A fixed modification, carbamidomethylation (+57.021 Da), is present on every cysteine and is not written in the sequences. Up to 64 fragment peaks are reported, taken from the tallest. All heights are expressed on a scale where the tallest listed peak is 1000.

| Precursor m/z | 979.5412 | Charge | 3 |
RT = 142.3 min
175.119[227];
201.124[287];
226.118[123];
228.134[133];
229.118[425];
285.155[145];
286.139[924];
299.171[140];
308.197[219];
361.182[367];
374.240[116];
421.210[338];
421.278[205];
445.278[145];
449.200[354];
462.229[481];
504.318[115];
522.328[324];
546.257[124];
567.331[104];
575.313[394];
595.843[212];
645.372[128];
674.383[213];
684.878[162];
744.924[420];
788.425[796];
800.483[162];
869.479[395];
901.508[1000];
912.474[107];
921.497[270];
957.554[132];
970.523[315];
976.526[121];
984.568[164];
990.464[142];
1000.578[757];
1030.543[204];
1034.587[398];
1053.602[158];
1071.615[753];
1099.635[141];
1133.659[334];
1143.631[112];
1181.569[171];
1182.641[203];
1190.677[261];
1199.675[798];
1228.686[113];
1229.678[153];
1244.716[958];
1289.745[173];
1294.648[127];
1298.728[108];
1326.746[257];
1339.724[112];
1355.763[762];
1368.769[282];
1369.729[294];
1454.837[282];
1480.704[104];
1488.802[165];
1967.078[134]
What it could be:
1. DLGYPPLLTPSSQIVGVQAVLNVITGER (99%)
Mods: none; Molecular formula: C132H218N34O41; Precursor error: -0.0 ppm; Intensity explained: 68%; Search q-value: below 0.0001; Protein match: Pyruvate carboxylase c-terminal domain (pycA, O67484); Location: 355-382; Species: Aquifex aeolicus; Precursor neutral mass: 2935.602 Da
Fragment ions: 175.12 [y1], 201.12 [a2], 228.13 [internal VQ], 229.12 [b2], 285.16 [internal GVQ], 286.14 [b3], 299.17 [internal VQA], 308.20 [internal PPL], 361.18 [y3], 421.21 [a4], 421.28 [internal PPLL], 449.20 [b4], 462.23 [y4], 522.33 [internal PPLLT], 546.26 [b5], 575.31 [y5], 674.38 [y6], 788.43 [y7], 869.48 [b8], 901.51 [y8], 970.52 [b9], 1000.58 [y9], 1053.60 [y10-H2O], 1071.62 [y10], 1182.64 [y11-NH3], 1199.68 [y11], 1244.72 [y24 2+], 1298.73 [y12], 1355.76 [y13], 1454.84 [y14], 1967.08 [y19]

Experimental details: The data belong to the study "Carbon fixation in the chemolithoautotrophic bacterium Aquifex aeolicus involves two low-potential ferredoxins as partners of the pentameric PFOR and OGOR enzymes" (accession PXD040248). The sample was sourced from Aquifex aeolicus. Sample conditions: strain: VF5; material: cells; medium: SME mineral medium with thiosulfate under H2/CO2; time: late exponential phase; extract: total protein extract (5% SDS), S-Trap digestion. Enzyme used for proteolysis: trypsin. Acquired on Q Exactive with HCD.